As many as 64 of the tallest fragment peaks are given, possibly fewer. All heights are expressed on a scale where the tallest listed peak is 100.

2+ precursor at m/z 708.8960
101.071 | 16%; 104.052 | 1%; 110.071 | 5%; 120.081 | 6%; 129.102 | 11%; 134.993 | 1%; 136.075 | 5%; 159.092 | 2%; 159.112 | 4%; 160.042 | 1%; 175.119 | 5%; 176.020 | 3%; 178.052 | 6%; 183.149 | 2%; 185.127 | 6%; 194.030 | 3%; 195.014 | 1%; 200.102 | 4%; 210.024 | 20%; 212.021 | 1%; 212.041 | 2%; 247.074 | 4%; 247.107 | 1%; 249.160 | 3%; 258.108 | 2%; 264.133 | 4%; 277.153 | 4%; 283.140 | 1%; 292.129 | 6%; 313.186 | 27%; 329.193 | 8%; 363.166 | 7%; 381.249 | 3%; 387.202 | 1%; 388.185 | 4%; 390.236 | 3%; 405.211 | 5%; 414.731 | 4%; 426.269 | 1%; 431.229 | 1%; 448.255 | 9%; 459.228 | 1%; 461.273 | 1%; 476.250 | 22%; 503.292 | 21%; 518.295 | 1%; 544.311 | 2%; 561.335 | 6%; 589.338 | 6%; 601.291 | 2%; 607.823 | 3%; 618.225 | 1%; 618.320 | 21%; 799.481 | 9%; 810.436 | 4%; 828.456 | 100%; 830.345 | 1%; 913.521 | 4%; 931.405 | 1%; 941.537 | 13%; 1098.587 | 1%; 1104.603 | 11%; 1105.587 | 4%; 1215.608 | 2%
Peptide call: LAQYIPLN(+0.98)GGTLR (0.98)
Modified residues: deamidation on N8; Elemental formula: C64H105N17O19; Monoisotopic mass: 1415.7773 Da; Precursor mass error: +0.1 ppm; Intensity explained: 70%; Bond coverage: 7 of 12
Assigned peaks:
imm. Q	101.07
imm. Y	136.08
y1	175.12
b2	185.13
internal-AQ	200.10
internal-YI-CO	249.16
internal-QY-CO	264.13
internal-YI	277.15
internal-QY	292.13
b3	313.19
internal-AQY	363.17
internal-QYI	405.21
y8^2	414.73
a4	448.26
b4-NH3	459.23
b4	476.25
y5	503.29
a5	561.34
b5	589.34
y6-NH3	601.29
y11-H2O^2	607.82
y6	618.32
y8	828.46
y9	941.54
y10	1104.60

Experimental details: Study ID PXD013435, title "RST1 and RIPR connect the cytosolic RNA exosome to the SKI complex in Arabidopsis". Material from Arabidopsis thaliana was analysed. Flower buds lysed in Tris/NaCl/Triton buffer; anti-GFP (or anti-HA control) magnetic microbead IP on MACS columns; on-bead elution, trypsin digestion; nanoLC-MS/MS on EASY-nLC 1000 with Q Exactive Plus. Sample conditions: strain: Col-0; material: flower buds. Protein digestion was performed with trypsin.